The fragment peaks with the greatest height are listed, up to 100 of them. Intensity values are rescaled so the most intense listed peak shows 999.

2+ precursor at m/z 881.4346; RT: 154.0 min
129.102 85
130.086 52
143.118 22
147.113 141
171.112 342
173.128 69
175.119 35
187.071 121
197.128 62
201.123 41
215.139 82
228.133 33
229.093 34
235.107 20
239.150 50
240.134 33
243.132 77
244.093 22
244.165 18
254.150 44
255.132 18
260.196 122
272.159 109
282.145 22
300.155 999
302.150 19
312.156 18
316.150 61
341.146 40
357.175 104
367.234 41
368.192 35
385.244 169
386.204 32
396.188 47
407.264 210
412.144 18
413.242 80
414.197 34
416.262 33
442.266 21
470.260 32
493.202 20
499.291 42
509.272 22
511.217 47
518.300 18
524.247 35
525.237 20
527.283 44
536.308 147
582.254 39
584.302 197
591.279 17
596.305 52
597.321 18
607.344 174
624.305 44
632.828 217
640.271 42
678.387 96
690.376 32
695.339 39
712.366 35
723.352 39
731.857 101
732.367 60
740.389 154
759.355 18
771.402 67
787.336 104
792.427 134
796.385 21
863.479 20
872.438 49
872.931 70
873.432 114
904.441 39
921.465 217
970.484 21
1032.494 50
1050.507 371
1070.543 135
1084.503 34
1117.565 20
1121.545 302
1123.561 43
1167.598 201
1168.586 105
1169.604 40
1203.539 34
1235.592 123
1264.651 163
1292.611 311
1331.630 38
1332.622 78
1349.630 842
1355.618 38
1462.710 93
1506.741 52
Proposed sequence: IGEIGGNAEENAAEFLK
Certainty: 99%
Precursor mass error: -2.0 ppm
Explained intensity: 69%
Backbone bonds with an ion: 15 of 16
From protein: Succinate--CoA ligase [ADP/GDP-forming] subunit alpha, mitochondrial (SUCLG1, P53597)
Location: 255-271
Residues whose order the peaks leave open: I1-G2
Fragment ions: 300.155 is b3; 1349.630 is y13; 1050.507 is y9; 171.112 is b2; 1292.611 is y12; 1121.545 is y10; 921.465 is y8; 407.264 is y3; 607.344 is y5; 385.244 is a4; 536.308 is y4; 147.113 is y1; 792.427 is y7; 1235.592 is y11; 260.196 is y2; 187.071 is internal-GE; 873.432 is precursor-NH3++ isotope; 272.159 is a3; 357.175 is internal-GEIG; 731.857 is y14++; 678.387 is y6; 1462.710 is y14; 129.102 is y1-H2O; 215.139 is internal-EI-CO; 413.242 is b4; 243.132 is internal-EI; 872.931 is precursor-NH3++; 130.086 is y1-NH3; 1032.494 is y9-H2O; 872.438 is precursor-H2O++; 624.305 is b7-NH3; 527.283 is b6; 695.339 is b8-NH3; 904.441 is y8-NH3; 723.352 is y14-NH3++; 1355.618 is b14; 1331.630 is y13-H2O; 712.366 is b8; 229.093 is internal-GGN; 228.133 is internal-IGG; 470.260 is b5; 282.145 is b3-H2O; 244.093 is internal-EN; 509.272 is b6-H2O; 143.118 is a2; 796.385 is y15++; 442.266 is a5; 518.300 is y4-H2O
Probably mixed in: TVDFQPNEQGNFPPPTTPEELGAR [z=3] - 175.119 is y1; 201.123 is b2; 316.150 is b3; 416.262 is y4; 591.279 is b5; 771.402 is y7; 1070.543 is y10; 1167.598 is y11; 1264.651 is y12

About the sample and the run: In terms of species, the sample is from Homo sapiens. Recorded for this sample: strain: K562; treatment: none (nuclear proteome); extract: nuclear extract, FASP digest; method: label-free, UPS2 spike-in. Fragmentation by HCD.